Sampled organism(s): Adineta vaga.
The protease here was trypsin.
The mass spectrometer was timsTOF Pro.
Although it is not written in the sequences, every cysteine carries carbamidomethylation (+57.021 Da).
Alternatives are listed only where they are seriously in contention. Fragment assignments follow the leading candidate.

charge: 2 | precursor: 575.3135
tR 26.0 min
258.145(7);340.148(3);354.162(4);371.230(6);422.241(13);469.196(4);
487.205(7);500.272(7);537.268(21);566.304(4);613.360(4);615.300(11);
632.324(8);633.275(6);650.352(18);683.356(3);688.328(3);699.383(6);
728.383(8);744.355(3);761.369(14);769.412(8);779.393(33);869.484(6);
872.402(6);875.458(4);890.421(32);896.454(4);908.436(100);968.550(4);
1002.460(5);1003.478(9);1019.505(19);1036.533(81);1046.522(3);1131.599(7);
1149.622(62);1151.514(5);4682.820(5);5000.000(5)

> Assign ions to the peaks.
y3+ +FQK (422.241) | y4+ +D (537.268) | y5+ +I (650.352) | y6+ +E (779.393) | y7+ +E (908.436) | y8+ +K (1036.533) | b3+ +IKE (371.230) | b4+ +E (500.272) | b5+ +I (613.360) | b6+ +D (728.383) | b7+ +F (875.458) | y2-NH3+ (258.145) | y7-H2O+ (890.421) | y8-NH3+ (1019.505) | precursor-H2O++ (566.304) | precursor+ (1149.622) | int EEID (487.205)

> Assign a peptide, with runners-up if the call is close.
IKEEIDFQK
Confidence: 99%

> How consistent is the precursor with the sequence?
From the calculated m/z, 575.3111, an error of +4.1 ppm follows.

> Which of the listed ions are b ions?
b3, b4, b5, b6 and b7.

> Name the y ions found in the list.
y3, y4, y5, y6, y7 and y8.